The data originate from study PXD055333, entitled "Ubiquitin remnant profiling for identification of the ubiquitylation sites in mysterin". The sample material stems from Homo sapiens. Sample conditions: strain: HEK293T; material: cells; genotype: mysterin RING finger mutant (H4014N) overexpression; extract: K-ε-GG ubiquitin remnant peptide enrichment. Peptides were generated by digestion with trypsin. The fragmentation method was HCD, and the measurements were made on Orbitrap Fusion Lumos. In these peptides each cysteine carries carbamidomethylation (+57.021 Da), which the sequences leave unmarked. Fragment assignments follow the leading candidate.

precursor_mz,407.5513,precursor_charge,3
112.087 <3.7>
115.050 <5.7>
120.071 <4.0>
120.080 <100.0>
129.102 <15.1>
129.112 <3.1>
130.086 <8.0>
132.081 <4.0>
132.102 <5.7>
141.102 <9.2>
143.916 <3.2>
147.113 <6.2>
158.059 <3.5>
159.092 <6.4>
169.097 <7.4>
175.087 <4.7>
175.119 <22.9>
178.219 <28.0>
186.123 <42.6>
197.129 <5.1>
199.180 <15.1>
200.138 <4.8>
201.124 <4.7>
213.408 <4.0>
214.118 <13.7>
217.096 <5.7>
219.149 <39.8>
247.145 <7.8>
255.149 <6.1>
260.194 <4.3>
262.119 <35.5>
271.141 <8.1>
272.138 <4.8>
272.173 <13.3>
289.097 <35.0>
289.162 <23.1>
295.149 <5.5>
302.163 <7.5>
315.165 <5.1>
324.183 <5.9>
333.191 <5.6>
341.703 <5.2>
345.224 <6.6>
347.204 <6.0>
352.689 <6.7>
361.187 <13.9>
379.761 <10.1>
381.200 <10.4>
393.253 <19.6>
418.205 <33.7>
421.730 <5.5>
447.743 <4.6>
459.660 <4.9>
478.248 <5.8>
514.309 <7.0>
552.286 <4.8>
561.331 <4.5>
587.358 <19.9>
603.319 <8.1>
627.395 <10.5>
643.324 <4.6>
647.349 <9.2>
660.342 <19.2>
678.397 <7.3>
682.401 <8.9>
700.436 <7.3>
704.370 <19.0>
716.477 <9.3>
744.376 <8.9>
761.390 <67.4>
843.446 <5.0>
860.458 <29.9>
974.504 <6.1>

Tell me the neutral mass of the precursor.
1219.632 Da, which is the difference m/z − 1.00728 multiplied by 3.

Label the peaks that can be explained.
imm R-NH3 = 112.09; imm F = 120.08; y1 = 175.12; internal-NV-CO = 186.12; internal-VT = 201.12; internal-NV = 214.12; a2 = 219.15; b2 = 247.15; internal-FN = 262.12; y2-NH3 = 272.14; y2 = 289.16; internal-NVT = 315.17; a3 = 333.19; b3 = 361.19; y5++ = 381.20; y3 = 418.21; y6-H2O++ = 421.73; y8-H2O++ = 552.29; y4 = 660.34; y5 = 761.39; y6 = 860.46; y7 = 974.50

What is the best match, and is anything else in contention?
VFNVTK(gg)ENR (confident, 99%)

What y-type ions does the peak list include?
y1, y2, y3, y4, y5, y6 and y7.

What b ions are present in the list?
b2 and b3.

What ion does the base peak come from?
The peak at m/z 120.080 is the ion imm F, which here means the immonium ion of phenylalanine.